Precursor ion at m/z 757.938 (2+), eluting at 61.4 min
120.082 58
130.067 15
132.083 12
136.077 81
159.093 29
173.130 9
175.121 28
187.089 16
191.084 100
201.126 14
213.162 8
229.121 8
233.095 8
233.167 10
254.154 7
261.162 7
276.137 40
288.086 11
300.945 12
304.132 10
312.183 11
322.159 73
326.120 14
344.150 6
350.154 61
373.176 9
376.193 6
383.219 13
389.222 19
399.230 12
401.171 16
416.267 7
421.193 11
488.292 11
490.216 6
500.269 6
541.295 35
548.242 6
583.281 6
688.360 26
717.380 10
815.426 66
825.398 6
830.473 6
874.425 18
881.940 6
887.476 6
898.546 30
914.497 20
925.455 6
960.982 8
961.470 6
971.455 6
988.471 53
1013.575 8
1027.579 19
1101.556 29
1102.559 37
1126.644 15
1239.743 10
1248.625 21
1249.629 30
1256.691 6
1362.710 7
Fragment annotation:
120.082,Imm-F
175.121,y1+
276.137,b2+
389.222,b3+
488.292,b4+
815.426,y8+
914.497,y9+
1027.579,y10+
1126.644,y11+
1239.743,y12+
Best hit: FQIVLVPFAGPNGR
Estimated probability: 90%
Modified residues: none; Chemical formula: C72H111N19O17; Monoisotopic mass: 1513.8405 Da; Intensity explained: 23%; Cleavages seen: 6 of 13; Order not shown by the fragments: F1-Q2, P7-G13
Likely co-fragmented peptide: YWASLGDDLFINDAFGTAHR/3 at m/z 757.04, with y2+ 312.183, b2+ 350.154, y3+ 383.219, b3+ 421.193, y6+ 688.360, y8+ 874.425, y9+ 988.471, y10+ 1101.556, y11+ 1248.625

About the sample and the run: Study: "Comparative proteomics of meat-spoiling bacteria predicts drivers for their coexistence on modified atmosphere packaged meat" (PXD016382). Conditions of this sample: material: bacterial cells; medium: meat simulation medium; time: exponential growth phase. Digestion enzyme: trypsin. MS/MS on Q Exactive HF-X, fragmentation by HCD.